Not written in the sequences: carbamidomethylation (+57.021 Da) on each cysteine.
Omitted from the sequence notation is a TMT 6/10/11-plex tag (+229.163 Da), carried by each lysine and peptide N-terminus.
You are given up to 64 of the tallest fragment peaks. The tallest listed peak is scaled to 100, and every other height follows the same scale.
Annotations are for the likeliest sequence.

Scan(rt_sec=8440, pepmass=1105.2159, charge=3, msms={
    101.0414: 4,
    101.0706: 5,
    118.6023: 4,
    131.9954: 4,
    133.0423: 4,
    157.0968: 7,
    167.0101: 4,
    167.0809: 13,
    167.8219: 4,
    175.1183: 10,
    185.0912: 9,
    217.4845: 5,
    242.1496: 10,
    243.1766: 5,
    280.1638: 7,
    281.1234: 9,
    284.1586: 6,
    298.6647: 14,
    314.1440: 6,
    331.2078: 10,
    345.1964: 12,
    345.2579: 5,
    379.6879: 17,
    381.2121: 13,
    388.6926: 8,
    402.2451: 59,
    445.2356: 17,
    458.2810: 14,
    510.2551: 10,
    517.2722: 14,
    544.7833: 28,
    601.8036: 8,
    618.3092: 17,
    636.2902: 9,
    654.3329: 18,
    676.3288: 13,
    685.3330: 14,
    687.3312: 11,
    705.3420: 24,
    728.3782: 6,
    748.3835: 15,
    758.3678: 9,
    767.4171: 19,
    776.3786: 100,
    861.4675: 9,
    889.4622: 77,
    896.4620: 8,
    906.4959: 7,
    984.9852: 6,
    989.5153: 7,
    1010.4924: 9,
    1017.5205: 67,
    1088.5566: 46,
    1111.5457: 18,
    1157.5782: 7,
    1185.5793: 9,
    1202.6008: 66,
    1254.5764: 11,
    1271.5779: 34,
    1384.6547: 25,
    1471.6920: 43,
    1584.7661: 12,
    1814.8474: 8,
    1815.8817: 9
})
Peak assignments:
175.1183	y1+ +R
331.2078	y3+ +GV
402.2451	y4+ +A
517.2722	y5+ +D
654.3329	y6+ +H
767.4171	y7+ +L
896.4620	y8+ +E
1010.4924	y9+ +N
1111.5457	y10+ +T
1271.5779	y11+ +C
636.2902	y11++
1384.6547	y12+ +L
1471.6920	y13+ +S
1584.7661	y14+ +L
345.1964	b1+ +D
458.2810	b2+ +I
618.3092	b3+ +C
705.3420	b4+ +S
776.3786	b5+ +A
889.4622	b6+ +L
1017.5205	b7+ +Q
1088.5566	b8+ +A
1202.6008	b9+ +N
687.3312	b4-H2O+
758.3678	b5-H2O+
1185.5793	b9-NH3+
748.3835	a5+
861.4675	a6+
157.0968	int GV
167.0809	int PS-H2O
185.0912	int PS
242.1496	int LQ
314.1440	int QAN
101.0706	immonium Q
133.0423	immonium C(cam)
Likeliest peptide: DICSALQANPSLTELSLCTNELHDAGVR, 99%
Mods: only the fixed ones
Formula: C135[13C]4H230N39[15N]O49S2
Mass error: -0.7 ppm
Cleavages seen: 22 of 27
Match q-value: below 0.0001
Protein's organism: Felis catus
Order not fixed by the main ion series: P10-E14, G26-V27

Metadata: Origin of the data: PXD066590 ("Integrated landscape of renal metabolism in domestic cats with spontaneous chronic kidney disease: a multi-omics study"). Source species: Felis catus. Experimental condition: material: kidney cortex. Proteolysis was carried out with trypsin. The instrument was Orbitrap Fusion Lumos.